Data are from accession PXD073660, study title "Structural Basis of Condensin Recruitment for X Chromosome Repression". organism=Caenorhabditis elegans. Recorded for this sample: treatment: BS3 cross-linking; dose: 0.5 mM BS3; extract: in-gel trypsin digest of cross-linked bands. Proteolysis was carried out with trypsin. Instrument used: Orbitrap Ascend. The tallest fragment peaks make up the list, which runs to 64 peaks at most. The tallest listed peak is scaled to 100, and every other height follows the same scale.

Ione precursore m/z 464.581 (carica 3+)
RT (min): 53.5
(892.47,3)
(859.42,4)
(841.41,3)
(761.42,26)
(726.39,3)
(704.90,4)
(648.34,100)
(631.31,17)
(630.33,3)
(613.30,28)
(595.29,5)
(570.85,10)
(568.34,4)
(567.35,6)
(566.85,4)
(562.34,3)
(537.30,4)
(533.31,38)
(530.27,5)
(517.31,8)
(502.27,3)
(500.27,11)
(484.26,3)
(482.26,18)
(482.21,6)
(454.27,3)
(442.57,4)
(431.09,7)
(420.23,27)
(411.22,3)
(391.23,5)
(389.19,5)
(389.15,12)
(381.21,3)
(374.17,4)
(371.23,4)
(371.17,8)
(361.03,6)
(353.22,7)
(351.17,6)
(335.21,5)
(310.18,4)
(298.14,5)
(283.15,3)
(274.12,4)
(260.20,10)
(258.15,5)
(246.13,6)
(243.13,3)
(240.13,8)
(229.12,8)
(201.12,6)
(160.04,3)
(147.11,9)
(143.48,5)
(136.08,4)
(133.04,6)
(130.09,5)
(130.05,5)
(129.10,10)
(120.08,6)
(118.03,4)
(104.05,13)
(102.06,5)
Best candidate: EKIEMLDLC(cam)LK
Match confidence: 0.99
Calculated monoisotopic mass: 1390.7200 Da
Bond coverage: 9 of 10
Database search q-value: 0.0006
Neutral mass: 1390.721 Da
Marked peaks:
mz,ion
102.06,a1
104.05,imm M
129.10,y1-H2O
130.09,y1-NH3
133.04,imm C(cam)
147.11,y1
201.12,internal-LD-CO
229.12,internal-LD
240.13,b2-H2O
243.13,internal-IE
246.13,internal-LC(cam)-CO
258.15,b2
260.20,y2
274.12,internal-LC(cam)
353.22,b3-H2O
371.23,b3
374.17,internal-IEM
381.21,y6^2+
389.15,internal-DLC(cam)
420.23,y3
482.26,b4-H2O
500.27,b4
502.27,internal-KIEM
533.31,y4
613.30,b5-H2O
630.33,y5-H2O
631.31,b5
648.34,y5
726.39,b6-H2O
761.42,y6
841.41,b7-H2O
859.42,b7
892.47,y7